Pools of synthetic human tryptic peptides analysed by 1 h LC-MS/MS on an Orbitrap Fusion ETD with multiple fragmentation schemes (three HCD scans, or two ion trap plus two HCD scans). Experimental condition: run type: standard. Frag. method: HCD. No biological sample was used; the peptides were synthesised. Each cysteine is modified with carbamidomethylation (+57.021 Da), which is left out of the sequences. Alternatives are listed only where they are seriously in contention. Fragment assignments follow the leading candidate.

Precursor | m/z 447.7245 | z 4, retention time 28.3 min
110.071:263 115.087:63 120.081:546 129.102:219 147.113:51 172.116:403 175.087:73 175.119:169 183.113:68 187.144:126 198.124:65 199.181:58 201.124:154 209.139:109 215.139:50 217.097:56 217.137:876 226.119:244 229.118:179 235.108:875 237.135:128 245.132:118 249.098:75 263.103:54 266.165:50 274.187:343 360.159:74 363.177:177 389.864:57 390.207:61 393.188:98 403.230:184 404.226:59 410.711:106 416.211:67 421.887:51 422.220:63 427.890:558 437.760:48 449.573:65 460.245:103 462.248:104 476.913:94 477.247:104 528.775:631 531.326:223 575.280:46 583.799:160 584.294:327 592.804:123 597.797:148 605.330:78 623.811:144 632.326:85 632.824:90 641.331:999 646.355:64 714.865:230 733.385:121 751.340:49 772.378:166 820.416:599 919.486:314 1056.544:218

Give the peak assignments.
mz,ion
641.331,y11^2+
217.137,a2
235.108,internal-DF-CO
528.775,y9^2+
820.416,y7
427.890,y11^3+
120.081,imm. F
274.187,y2
584.294,y10-NH3^2+
919.486,y8
110.071,imm. H
226.119,internal-PQ
714.865,y12^2+
531.326,y4
1056.544,y9
403.230,y3
229.118,internal-LD
363.177,internal-PQH
175.119,y1
772.378,y13^2+
583.799,y10-H2O^2+
201.124,internal-LD-CO
237.135,internal-HV
592.804,y10^2+
733.385,y6
245.132,b2
209.139,internal-HV-CO
410.711,y7^2+
477.247,y12^3+ isotope
462.248,internal-PQHV
460.245,y8^2+
476.913,y12^3+
632.824,y11-H2O^2+ isotope
632.326,y11-H2O^2+
360.159,b3
198.124,internal-PQ-CO
646.355,y5
263.103,internal-DF
266.165,y4^2+

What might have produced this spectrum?
MLDFPQHVSSDKEVR (99%)

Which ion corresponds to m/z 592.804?
m/z 592.804 is due to y10^2+, that is, the last 10 residues (QHVSSDKEVR), charge 2+.

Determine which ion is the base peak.
Peak m/z 641.331 -> y11^2+: the last 11 residues (PQHVSSDKEVR), charge 2+.

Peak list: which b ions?
b2 and b3.